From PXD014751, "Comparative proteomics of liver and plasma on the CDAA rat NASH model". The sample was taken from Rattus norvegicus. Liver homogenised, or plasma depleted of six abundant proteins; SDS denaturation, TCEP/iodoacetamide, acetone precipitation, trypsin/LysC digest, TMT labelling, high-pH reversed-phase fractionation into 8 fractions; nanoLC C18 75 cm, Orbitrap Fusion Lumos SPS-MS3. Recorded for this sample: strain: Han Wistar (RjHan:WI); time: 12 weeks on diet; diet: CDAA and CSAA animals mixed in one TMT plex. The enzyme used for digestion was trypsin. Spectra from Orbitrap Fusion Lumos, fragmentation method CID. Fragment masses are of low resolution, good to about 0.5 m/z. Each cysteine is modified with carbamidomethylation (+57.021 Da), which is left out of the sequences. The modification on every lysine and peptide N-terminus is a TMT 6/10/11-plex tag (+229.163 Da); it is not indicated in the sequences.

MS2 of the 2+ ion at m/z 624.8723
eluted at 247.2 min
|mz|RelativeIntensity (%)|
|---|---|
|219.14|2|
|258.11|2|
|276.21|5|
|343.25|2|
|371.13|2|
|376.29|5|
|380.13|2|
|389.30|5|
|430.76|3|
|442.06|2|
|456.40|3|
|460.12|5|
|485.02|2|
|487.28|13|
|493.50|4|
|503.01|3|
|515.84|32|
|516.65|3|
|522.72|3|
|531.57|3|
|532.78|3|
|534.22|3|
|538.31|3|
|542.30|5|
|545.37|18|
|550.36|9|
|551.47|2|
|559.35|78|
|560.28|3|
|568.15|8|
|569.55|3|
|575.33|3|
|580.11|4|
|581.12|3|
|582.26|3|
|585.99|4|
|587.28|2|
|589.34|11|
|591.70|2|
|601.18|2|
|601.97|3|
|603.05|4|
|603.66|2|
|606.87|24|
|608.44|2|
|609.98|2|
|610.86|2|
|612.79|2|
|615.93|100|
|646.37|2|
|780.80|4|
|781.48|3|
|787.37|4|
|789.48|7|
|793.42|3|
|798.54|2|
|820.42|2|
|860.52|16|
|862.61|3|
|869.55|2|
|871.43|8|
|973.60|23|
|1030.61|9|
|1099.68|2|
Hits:
1) ILFGEALGSL 99%
Calculated mass: 1247.7328 Da; Mass error: -2.2 ppm; Share of listed intensity explained: 39%; Backbone bonds with an ion: 8 of 9; Species: Rattus norvegicus; Neutral mass: 1247.730 Da; Order taken from the database: S9-L10
Explained peaks: precursor-H2O^2 at 615.93, b7 at 973.60, b6 at 860.52, y6 at 589.34, b8 at 1030.61, b5 at 789.48, y3 at 276.21, y4 at 389.30, a3 at 575.33, b2 at 456.40, y8 at 793.42, b9-H2O at 1099.68, y7 at 646.37, y3-H2O at 258.11, y2 at 219.14, b1 at 343.25